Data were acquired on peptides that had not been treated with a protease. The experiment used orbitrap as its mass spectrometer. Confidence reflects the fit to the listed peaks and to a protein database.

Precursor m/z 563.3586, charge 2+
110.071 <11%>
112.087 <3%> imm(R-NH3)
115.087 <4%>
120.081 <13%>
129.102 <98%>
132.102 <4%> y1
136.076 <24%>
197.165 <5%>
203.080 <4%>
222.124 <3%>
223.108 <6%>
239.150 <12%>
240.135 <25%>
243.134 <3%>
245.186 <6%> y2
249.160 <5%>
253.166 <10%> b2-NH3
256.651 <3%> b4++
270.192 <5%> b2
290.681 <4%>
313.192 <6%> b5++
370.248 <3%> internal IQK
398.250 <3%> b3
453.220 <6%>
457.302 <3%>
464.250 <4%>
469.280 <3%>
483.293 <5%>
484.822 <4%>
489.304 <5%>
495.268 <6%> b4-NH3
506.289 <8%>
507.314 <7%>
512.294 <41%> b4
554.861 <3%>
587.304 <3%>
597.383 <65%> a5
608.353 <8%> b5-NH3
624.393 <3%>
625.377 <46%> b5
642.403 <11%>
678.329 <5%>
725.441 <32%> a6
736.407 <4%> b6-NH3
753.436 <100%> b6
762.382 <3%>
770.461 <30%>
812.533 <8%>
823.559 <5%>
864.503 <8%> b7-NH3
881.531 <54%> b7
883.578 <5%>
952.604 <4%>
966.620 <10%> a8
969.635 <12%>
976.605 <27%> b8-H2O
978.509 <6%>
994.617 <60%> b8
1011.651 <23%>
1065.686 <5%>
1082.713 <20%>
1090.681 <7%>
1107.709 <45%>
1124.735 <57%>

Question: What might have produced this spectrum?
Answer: IRQNIQKIL
Confidence in the match: near certain, 99%

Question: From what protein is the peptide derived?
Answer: Calcium load-activated calcium channel (TMCO1, Q9UM00), residues 205 to 213.